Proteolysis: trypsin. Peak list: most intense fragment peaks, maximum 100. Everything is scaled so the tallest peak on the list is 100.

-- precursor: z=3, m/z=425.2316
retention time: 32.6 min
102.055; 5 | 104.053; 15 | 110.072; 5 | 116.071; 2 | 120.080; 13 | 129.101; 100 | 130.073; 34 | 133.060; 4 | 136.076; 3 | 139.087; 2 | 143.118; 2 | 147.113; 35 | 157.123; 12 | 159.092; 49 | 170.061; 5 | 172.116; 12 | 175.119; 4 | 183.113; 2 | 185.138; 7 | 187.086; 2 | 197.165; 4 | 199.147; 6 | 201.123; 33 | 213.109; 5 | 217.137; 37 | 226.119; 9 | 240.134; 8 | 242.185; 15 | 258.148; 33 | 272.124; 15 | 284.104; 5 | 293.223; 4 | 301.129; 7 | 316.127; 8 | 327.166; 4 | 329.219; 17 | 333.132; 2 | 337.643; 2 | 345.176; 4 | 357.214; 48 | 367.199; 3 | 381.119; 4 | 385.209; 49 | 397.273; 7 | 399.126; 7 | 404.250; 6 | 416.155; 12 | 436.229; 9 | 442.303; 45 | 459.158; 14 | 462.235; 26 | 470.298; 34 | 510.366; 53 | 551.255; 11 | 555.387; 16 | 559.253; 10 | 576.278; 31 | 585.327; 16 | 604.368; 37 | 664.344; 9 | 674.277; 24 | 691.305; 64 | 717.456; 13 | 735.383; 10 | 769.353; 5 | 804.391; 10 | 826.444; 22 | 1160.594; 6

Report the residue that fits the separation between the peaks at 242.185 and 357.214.
The match is aspartate (D): gap 115.029, residue mass 115.027.

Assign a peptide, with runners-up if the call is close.
1) IKDILDNWEK [confident, 99%]

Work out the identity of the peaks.
Imm-E 102.06, y1-H2O 129.10, y1 147.11, Imm-W 159.09, b2 242.19, y2-H2O 258.15, a3 329.22, y5-NH3²⁺ 337.64, b3 357.21, internal DNW 416.16, a4 442.30, y3 462.24, b4 470.30, y4-NH3 559.25, y4 576.28, y5-NH3 674.28, y5 691.31, y6 804.39, y9 1160.59

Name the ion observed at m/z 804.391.
For m/z 804.391, the assignment is y6: the last 6 residues (LDNWEK), charge 1+.

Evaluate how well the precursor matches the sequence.
By calculation the m/z is 425.2311, which means an error of +1.2 ppm.

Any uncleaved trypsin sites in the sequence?
The chain stayed uncut after K2, which makes 1.